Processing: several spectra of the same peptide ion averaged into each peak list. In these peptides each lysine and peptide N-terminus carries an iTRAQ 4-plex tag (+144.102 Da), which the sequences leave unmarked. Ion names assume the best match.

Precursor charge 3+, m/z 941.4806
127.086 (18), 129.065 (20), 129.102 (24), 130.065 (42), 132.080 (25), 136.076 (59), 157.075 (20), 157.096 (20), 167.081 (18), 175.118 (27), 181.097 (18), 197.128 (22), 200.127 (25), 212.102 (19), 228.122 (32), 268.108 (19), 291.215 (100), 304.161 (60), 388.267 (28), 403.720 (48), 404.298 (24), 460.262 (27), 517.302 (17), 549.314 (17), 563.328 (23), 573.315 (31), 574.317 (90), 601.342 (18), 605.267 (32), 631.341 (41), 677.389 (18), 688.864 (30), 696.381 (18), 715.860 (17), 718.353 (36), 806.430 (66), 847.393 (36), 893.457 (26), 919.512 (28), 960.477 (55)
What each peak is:
175.12	y(1)
304.16	y(2)
403.72	b(4)++
460.26	b(5)++
574.32	b(7)++
605.27	y(4)
631.34	b(8)++
677.39	b(3)
718.35	y(5)
806.43	b(4)
847.39	y(6)
919.51	b(5)
960.48	y(7)
Likeliest peptide: EKMEILDNNW[Oxidation]TALLELWDER (confident)
PTMs: oxidation on W10
Elemental formula: C120[13C]6H196N30[15N]2O39S
Calculated mass: 2821.4200 Da
Matched intensity: 44%

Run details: This sample is of Plasmodium falciparum origin. Fragmentation was carried out by HCD.